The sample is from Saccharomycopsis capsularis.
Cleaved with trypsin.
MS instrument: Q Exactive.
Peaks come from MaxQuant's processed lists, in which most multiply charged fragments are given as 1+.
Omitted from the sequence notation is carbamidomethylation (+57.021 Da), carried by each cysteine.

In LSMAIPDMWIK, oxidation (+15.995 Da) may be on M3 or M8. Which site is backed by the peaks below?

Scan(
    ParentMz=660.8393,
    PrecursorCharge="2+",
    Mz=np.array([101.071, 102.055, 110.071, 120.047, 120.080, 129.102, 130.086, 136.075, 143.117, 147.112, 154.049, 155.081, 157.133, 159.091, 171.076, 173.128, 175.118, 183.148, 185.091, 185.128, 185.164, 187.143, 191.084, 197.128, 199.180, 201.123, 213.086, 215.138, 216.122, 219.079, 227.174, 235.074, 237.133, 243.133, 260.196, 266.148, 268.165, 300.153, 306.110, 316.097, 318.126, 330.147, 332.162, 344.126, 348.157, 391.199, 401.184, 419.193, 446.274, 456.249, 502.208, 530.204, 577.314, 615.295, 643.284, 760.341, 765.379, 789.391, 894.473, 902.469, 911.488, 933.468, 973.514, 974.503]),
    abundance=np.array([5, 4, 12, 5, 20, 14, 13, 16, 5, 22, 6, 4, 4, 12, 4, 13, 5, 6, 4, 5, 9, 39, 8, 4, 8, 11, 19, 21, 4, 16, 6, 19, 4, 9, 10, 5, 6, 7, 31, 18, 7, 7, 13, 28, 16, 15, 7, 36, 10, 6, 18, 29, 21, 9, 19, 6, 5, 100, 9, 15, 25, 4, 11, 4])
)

Fits M3, not M8: b4 at 419.193, y4 at 577.314 and y6 at 789.391. Modification site M3, peptide LSM[Oxidation]AIPDMWIK.

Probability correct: 99%
Ion assignments:
mz,ion
147.112,y1
260.196,y2
446.274,y3
577.314,y4
789.391,y6
902.469,y7
973.514,y8
201.123,b2
348.157,b3
419.193,b4
129.102,y1-H2O
130.086,y1-NH3
330.147,b3-H2O
401.184,b4-H2O
173.128,a2
391.199,a4
306.110,int. SM[Oxidation]A
332.162,int. M[Oxidation]AI
344.126,int. PDM
530.204,int. PDMW
643.284,int. PDMWI
159.091,imm. W